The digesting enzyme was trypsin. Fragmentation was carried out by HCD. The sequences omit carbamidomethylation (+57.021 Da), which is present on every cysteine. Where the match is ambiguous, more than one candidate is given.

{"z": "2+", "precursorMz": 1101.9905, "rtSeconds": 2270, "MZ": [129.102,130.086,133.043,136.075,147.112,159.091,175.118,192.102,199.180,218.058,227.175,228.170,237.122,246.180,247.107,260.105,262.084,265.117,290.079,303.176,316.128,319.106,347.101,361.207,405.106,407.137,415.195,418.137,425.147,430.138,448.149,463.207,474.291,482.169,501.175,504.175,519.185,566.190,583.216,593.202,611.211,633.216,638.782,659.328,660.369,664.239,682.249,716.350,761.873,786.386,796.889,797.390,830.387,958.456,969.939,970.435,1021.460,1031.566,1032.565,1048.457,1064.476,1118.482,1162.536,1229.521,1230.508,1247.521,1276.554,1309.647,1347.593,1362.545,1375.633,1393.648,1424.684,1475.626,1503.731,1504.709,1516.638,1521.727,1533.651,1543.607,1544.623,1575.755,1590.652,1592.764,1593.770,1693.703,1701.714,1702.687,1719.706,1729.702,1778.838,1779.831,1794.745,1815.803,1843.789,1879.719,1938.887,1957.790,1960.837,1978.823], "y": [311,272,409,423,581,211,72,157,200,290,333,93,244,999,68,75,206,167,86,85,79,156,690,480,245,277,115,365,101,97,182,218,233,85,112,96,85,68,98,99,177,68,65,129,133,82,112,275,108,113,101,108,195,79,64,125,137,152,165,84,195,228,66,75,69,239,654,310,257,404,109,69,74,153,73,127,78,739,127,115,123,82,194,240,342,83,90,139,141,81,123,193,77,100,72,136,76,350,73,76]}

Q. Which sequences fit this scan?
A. YTCGEAPDYDRSQWLDVK 99%

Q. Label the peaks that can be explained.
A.
246.180: y2
1521.727: y12
347.101: CGE internal
147.112: y1
361.207: y3
136.075: Y immonium
133.043: C(cam) immonium
418.137: CGEA internal
1957.790: b16
1593.770: y13 M+1
129.102: y1-H2O
1309.647: y10
218.058: CG internal
407.137: b3-H2O
130.086: y1-NH3
237.122: a2
1592.764: y13
474.291: y4
159.091: W immonium
262.084: TC internal
1779.831: y15 M+1
448.149: TCGE internal
611.211: b5
265.117: b2
1032.565: y8 M+1
319.106: TCG internal
1031.566: y8
660.369: y5
1504.709: y12-NH3
970.435: y16++ M+1
1778.838: y15
1544.623: b13 M+1
1543.607: b13
415.195: WLD internal
682.249: b6
797.390: y13++ M+1
425.147: b3
796.889: y13++
593.202: b5-H2O
583.216: a5
228.170: y2-H2O
482.169: b4
664.239: b6-H2O
1424.684: y11
1503.731: y12-H2O
247.107: b2-H2O
969.939: y16++

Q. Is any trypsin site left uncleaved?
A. 1 skipped, after R11.

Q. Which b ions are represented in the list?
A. b2, b3, b4, b5, b6, b13 and b16.

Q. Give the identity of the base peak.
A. Peak at m/z 246.180, assigned y2: the last 2 residues (VK), charge 1+.

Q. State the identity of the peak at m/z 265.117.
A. Identity of m/z 265.117: b2 - the first 2 residues (YT), charge 1+.